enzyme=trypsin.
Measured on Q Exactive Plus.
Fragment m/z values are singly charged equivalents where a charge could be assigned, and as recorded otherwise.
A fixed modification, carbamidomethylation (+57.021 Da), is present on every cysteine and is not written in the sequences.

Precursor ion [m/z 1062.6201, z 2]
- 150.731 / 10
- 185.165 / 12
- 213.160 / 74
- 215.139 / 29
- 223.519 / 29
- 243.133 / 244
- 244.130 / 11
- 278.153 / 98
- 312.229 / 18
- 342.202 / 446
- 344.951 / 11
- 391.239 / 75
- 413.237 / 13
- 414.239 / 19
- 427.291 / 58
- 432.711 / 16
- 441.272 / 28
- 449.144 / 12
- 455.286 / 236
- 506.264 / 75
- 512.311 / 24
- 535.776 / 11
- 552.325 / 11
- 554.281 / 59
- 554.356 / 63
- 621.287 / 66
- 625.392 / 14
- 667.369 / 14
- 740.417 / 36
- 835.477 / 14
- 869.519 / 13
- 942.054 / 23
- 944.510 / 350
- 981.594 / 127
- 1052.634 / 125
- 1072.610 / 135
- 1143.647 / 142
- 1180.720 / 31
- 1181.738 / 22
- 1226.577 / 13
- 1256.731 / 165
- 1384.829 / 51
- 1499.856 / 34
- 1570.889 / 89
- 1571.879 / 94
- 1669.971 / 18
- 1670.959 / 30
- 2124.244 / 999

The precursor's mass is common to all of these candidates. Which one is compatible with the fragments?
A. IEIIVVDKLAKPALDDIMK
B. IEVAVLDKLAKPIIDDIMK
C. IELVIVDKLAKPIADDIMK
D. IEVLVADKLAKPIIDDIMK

IEVLVADKLAKPIIDDIMK, labeled D.

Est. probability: 99%
Peak annotations: internal VL-CO at 185.165; internal VL at 213.160; a2 at 215.139; b2 at 243.133; internal DK at 244.130; y2 at 278.153; internal VLV at 312.229; b3 at 342.202; y3 at 391.239; a4 at 427.291; internal EVLV at 441.272; b4 at 455.286; y4 at 506.264; internal PIIDD at 554.281; b5 at 554.356; y5 at 621.287; b6 at 625.392; internal PIIDDI at 667.369; b7 at 740.417; y15^2+ at 835.477; y8 at 944.510; b9 at 981.594; b10 at 1052.634; y9 at 1072.610; y10 at 1143.647; b11 at 1180.720; y11 at 1256.731; y12 at 1384.829; y13 at 1499.856; y14 at 1570.889; y15 at 1669.971; p at 2124.244